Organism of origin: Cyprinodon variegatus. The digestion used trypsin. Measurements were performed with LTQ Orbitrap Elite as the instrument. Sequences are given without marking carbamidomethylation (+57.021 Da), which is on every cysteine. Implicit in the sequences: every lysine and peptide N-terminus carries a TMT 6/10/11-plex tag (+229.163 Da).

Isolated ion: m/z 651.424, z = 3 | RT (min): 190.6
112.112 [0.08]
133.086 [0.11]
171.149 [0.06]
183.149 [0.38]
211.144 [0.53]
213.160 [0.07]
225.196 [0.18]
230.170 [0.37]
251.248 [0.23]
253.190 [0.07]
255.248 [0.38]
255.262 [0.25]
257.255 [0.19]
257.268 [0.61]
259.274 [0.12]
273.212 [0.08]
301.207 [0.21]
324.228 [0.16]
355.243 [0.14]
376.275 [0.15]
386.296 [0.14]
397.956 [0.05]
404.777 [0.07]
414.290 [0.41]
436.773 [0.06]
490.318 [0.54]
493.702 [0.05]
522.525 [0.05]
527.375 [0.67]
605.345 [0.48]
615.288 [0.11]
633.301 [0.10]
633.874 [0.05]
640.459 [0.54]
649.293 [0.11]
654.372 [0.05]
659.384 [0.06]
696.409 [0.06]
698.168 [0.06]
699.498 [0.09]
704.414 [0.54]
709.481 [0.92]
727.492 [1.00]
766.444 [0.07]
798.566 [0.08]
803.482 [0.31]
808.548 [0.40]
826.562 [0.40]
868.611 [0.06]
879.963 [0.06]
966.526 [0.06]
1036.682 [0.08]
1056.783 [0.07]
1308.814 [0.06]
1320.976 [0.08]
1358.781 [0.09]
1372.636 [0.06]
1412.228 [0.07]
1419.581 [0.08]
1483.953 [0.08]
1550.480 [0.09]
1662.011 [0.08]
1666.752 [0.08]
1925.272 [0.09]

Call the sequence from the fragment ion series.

For precursor m/z 651.424 and charge 3+: neutral mass 1951.250 Da.

The y series is read from the C-terminus and starts from water plus a proton (19.018):
y1 376.275: +357.257 = K(+229.16)
y2 490.318: +114.043 = N
y3 605.345: +115.027 = D
y4 704.414: +99.069 = V
y5 803.482: +99.068 = V
MH+ minus the last y ion: 1148.78 = an unassigned stretch

From the N-terminus, the b series, with one proton (1.007) as its origin:
b1 301.207: +300.200 = A with the terminal +229.16
b2 414.290: +113.083 = L/I
b3 527.375: +113.085 = L/I
b4 640.459: +113.084 = L/I
b5 727.492: +87.033 = S
b6 826.562: +99.070 = V

The complement of y 803.482 lies 323.22 from b 826.562: an unassigned stretch

So far the sequence reads ALLLSV<323.22>VVDNK, with masses in place of the unread parts. Any L could be I.

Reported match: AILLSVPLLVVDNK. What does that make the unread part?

PLL accounts for the 323.22 gap (calc. 323.221).
Its calculated mass is 1951.249 Da, and the precursor gives 1951.250.

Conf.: confident
Fragment matches: int PL-CO (183.15) | int PL (211.14) | int LV (213.16) | cleaved tag (230.17) | a1 (273.21) | b1 (301.21) | int PLL (324.23) | y1 (376.28) | a2 (386.30) | b2 (414.29) | y2 (490.32) | b3 (527.38) | y3 (605.35) | b4 (640.46) | a5 (699.50) | y4 (704.41) | b5-H2O (709.48) | b5 (727.49) | a6 (798.57) | y5 (803.48) | b6-H2O (808.55) | b6 (826.56)